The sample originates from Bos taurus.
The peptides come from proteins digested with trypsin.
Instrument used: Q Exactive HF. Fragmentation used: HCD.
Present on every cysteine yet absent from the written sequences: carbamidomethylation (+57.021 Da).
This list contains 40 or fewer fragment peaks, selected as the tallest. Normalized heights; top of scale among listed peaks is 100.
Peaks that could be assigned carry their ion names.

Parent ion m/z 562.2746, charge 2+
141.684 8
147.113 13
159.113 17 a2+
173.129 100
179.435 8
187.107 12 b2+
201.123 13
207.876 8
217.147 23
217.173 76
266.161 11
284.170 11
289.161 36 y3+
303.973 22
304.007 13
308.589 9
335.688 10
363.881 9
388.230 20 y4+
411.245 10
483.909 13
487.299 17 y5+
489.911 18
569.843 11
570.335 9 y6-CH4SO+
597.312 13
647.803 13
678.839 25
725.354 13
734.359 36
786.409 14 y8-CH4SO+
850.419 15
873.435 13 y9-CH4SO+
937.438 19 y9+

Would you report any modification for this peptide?
Yes. Present: oxidation on M6.

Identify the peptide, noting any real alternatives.
VSSSEM(ox)VVGGR [confident]

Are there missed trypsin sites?
The peptide contains none.

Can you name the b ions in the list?
b2.

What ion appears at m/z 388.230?
m/z 388.230 is labelled y4+, which refers to the last 4 residues (VGGR), charge 1+.

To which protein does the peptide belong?
Glial fibrillary acidic protein (GFAP, Q28115), residues 15 to 25; it is shared, with other genes numbering 1.